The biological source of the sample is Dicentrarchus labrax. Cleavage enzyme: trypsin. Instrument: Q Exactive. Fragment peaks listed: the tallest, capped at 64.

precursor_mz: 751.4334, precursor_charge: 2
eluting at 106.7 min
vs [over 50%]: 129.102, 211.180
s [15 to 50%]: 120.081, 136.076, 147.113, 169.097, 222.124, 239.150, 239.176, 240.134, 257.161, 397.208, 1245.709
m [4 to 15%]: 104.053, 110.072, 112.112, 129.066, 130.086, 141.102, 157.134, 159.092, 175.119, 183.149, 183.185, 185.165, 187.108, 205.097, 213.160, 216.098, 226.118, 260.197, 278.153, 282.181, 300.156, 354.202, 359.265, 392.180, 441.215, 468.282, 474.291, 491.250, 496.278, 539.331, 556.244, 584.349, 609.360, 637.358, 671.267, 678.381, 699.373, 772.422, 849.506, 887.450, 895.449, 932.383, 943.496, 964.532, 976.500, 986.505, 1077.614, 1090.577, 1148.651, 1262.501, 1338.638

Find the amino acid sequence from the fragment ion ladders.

Precursor at m/z 751.4334 and 2+, hence neutral mass 1500.852 Da.

The y ions, taken from the C-terminus, build up from water plus a proton (19.018):
y1 147.113: +128.095 = K
y2 260.197: +113.084 = L/I
y3 359.265: +99.068 = V
y4 474.291: +115.026 = D
y5 637.358: +163.067 = Y
y7 849.506: +212.148 = tentatively L/I + V, order unknown
y8 964.532: +115.026 = D
y9 1077.614: +113.082 = L/I
y10 1148.651: +71.037 = A
y11 1245.709: +97.058 = P
From the last y ion to the intact peptide (MH+): 256.15 = tentatively K + Q, order unknown

Result: {256.15}PALD{212.148}YDVLK, incomplete where a mass is shown. Read L as L or I.

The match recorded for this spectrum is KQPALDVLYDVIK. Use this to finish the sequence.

Gap 256.15 -> KQ (256.154)
Gap 212.148 -> VL (212.152)
Whole peptide: calculated 1500.855 Da, measured 1500.852.

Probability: 99%
Peak identities:
- 147.113: y(1)
- 260.197: y(2)
- 359.265: y(3)
- 474.291: y(4)
- 637.358: y(5)
- 849.506: y(7)
- 964.532: y(8)
- 1077.614: y(9)
- 1148.651: y(10)
- 1245.709: y(11)
- 257.161: b(2)
- 678.381: b(12)²⁺
- 129.102: y(1)-H2O
- 130.086: y(1)-NH3
- 239.150: b(2)-H2O
- 240.134: b(2)-NH3
- 282.181: int(PAL)
- 300.156: int(ALD)
- 392.180: int(LYD)
- 397.208: int(PALD)
- 491.250: int(DVLY)
- 496.278: int(PALDV)
- 609.360: int(PALDVL)
- 136.076: imm Y